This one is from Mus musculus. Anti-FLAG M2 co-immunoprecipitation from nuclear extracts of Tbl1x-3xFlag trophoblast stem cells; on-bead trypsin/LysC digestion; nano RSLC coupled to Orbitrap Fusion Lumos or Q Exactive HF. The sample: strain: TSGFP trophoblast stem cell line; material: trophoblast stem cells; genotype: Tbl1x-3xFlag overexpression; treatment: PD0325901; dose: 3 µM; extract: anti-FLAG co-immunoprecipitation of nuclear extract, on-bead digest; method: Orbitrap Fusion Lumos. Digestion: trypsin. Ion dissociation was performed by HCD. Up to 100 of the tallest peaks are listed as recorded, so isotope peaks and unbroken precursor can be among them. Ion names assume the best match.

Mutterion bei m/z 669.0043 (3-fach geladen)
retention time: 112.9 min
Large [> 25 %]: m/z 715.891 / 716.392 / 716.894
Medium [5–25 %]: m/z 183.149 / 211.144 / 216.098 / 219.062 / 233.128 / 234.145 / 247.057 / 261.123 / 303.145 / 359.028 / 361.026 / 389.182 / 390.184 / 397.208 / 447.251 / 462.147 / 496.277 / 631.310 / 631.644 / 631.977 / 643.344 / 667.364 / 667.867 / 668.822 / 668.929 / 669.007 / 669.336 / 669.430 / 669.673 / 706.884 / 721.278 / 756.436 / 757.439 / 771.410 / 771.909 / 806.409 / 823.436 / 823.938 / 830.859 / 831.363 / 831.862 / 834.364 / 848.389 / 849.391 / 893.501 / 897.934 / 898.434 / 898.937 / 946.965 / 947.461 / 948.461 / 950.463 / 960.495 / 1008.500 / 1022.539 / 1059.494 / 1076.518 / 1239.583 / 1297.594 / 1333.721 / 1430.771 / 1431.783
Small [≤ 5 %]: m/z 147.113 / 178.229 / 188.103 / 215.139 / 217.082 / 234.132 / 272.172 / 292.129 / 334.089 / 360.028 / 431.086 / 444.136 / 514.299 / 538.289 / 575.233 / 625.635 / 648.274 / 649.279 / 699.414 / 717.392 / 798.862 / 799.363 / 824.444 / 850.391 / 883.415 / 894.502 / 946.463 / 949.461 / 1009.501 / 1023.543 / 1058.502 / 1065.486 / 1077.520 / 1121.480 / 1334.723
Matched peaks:
y2 272.172
y6 699.414
y7 756.436
y8 893.501
y8^2+ 447.251
y9 1022.539
y12 1333.721
y12^2+ 667.364
y13 1430.771
y13^2+ 715.891
y15^2+ 823.436
y16^2+ 897.934
y17^2+ 946.463
y17^3+ 631.310
b2 211.144
b5 575.233
y13-H2O^2+ 706.884
y14-NH3^2+ 771.410
a2 183.149
precursor^3+ 669.007
int(PC[Methylthio]S) 334.089
int(PC[Methylthio]SQ) 462.147
int(PPTIE) 538.289
y17^3+ isotope 631.644
y17^3+ 2nd isotope 631.977
y12^2+ isotope 667.867
precursor^3+ isotope 669.336
precursor^3+ 2nd isotope 669.673
y13^2+ isotope 716.392
y13^2+ 2nd isotope 716.894
y13^2+ 3rd isotope 717.392
y7 isotope 757.439
y14-NH3^2+ isotope 771.909
y15^2+ isotope 823.938
y15^2+ 2nd isotope 824.444
y8 isotope 894.502
y16^2+ isotope 898.434
y16^2+ 2nd isotope 898.937
y17^2+ isotope 946.965
y17^2+ 2nd isotope 947.461
y9 isotope 1023.543
y12 isotope 1334.723
y13 isotope 1431.783
Best hit: IPC[Methylthio]SQPPTIEHGSINLPR
Estimated confidence: secure
Other possibilities: -
Modifications: methylthio (MMTS) blocking on C3 | Elemental formula: C86H141N25O26S2 | Calculated monoisotopic mass: 2003.9921 Da | Error: -0.5 ppm | Cleavages seen: 10 of 17 | Source protein: Complement factor H (Cfh, P06909) | Order not shown by the fragments: S4-Q5, P7-I9, S13-L16, P17-R18